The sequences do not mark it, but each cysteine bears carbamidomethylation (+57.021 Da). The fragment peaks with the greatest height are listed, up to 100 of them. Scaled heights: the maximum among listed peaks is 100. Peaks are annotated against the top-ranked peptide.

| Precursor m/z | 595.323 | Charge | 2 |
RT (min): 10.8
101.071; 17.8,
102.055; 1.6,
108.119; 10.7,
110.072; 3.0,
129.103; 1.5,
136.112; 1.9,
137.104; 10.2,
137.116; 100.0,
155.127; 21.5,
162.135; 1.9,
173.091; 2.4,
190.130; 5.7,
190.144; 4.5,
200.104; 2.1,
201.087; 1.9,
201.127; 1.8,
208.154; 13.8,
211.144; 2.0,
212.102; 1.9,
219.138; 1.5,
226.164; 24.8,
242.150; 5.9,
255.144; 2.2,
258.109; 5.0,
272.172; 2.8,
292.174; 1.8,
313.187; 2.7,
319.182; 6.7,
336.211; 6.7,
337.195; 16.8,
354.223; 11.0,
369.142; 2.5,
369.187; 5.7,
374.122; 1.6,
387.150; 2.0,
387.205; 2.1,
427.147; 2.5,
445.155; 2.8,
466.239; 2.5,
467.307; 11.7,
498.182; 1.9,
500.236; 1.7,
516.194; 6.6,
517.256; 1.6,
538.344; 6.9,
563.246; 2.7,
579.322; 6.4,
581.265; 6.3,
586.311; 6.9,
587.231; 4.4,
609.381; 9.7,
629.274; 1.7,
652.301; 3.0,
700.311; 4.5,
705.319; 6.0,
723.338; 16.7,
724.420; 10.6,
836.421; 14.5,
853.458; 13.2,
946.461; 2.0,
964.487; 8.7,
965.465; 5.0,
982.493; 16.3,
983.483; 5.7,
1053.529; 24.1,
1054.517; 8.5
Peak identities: 155.13: y1 +K(+8.01), 226.16: y2 +A, 354.22: y3 +Q, 467.31: y4 +L, 538.34: y5 +A, 609.38: y6 +A, 853.46: y8 +ED, 982.49: y9 +E, 1053.53: y10 +A, 208.15: b2 +K(+8.01)A, 337.20: b3 +E, 466.24: b4 +E, 581.27: b5 +D, 652.30: b6 +A, 723.34: b7 +A, 836.42: b8 +L, 964.49: b9 +Q, 137.12: y1-H2O, 336.21: y3-H2O, 965.47: y9-NH3, 190.14: b2-H2O, 319.18: b3-H2O, 173.09: internal-AE-CO, 200.10: internal-QA, 201.09: internal-AE, 242.15: internal-LQ, 258.11: internal-DAA, 313.19: internal-ALQ, 374.12: internal-EED, 387.15: internal-EDAA, 445.16: internal-AEED, 101.07: immonium Q, 102.06: immonium E
Suggested sequence: K(+8.01)AEEDAALQAK(+8.01)
Probability correct: 99%
Modifications: a heavy SILAC label on K1 and a heavy SILAC label on K11
Share of listed intensity explained: 75%
Bond coverage: 10 of 10

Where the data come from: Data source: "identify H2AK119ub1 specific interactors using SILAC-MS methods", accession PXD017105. The sample was obtained from Homo sapiens. Recorded for this sample: strain: HEK293T; material: nuclear extract pull-down; extract: mononucleosome pull-down, in-gel digest; bait: H2AK119ub1 mononucleosome and unmodified H2A mononucleosome mixed. The proteins were cleaved with trypsin. Instrument: Q Exactive; fragmentation: HCD.